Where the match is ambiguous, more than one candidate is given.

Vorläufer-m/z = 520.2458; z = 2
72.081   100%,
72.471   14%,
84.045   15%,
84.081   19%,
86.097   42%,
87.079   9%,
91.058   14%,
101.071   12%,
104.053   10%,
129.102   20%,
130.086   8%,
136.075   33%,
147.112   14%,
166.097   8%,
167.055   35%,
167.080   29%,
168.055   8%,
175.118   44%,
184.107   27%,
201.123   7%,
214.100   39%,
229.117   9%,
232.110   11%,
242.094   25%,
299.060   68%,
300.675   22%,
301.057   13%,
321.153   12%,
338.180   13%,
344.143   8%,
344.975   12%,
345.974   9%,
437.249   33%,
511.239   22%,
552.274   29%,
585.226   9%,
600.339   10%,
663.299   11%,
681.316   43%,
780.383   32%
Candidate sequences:
#1 QMVEDVYR - very high
Theoretical neutral mass: 1038.4804 Da; Error: -3.3 ppm; Intensity explained: 53%; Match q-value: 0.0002; From protein: RNA polymerase subunit sigma-24 (NITMOv2_0454, A0A0K2G7H5); Residues: 13-20; Protein's organism: Nitrospira moscoviensis; Observed mass: 1038.477 Da; Order not fixed by the main ion series: Q1-M2
Fragment ions:
72.08 → V immonium
175.12 → y1
681.32 → y5
437.25 → y3
136.08 → Y immonium
780.38 → y6
552.27 → y4
242.09 → b2-H2O
511.24 → precursor-H2O++
84.05 → E-H2O immonium
338.18 → y2
101.07 → a1
321.15 → y2-NH3
232.11 → a2
663.30 → y5-H2O
104.05 → M immonium
229.12 → internal-VE
585.23 → b5-H2O
344.14 → internal-VED
201.12 → internal-VE-CO

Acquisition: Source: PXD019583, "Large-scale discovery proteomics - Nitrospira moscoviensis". Source species: Nitrospira moscoviensis. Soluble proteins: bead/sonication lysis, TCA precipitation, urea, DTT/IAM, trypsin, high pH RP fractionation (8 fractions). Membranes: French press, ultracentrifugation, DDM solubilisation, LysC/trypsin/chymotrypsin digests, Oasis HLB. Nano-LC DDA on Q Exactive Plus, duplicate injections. Recorded for this sample: run type: fraction series; strain: M-1; genome: NZ_CP011801.1; material: cells; medium: NOB mineral salts medium with nitrite; setting: membrane bioreactor, steady state; extract: soluble protein fraction, high pH reversed-phase fractionated; fraction: high pH fraction 2. Digest: trypsin.